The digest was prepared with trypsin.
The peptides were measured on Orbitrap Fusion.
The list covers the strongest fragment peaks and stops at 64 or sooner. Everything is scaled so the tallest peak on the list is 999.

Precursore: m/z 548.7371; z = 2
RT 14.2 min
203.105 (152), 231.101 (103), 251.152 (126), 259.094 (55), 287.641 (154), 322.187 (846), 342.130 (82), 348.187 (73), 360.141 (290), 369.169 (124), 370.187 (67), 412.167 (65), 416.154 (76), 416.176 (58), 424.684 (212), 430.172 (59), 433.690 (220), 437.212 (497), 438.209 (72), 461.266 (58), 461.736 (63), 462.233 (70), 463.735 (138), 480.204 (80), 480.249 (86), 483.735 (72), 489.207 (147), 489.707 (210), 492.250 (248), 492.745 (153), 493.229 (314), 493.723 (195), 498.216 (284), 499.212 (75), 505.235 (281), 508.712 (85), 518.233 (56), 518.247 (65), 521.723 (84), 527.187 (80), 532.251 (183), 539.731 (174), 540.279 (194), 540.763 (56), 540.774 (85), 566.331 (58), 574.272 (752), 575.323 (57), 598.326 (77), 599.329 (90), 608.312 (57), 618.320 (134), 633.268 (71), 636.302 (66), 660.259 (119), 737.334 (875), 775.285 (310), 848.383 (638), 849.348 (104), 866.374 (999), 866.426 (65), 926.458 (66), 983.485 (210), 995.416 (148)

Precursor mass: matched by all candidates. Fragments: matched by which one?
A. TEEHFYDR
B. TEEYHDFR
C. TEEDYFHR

TEEYHDFR, listed as B.

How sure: near certain
Assignments:
a2	203.11
b2	231.10
int. EE	259.09
y4++	287.64
y2	322.19
b3-H2O	342.13
b3	360.14
y5++	369.17
int. YHD	416.15
y6-H2O++	424.68
int. EYH	430.17
y6++	433.69
y3	437.21
y7-H2O++	489.21
y7-NH3++	489.71
y7++	498.22
precursor-H2O++	539.73
y4	574.27
b5	660.26
y5	737.33
b6	775.29
y6-NH3	849.35
y6	866.37
y7	995.42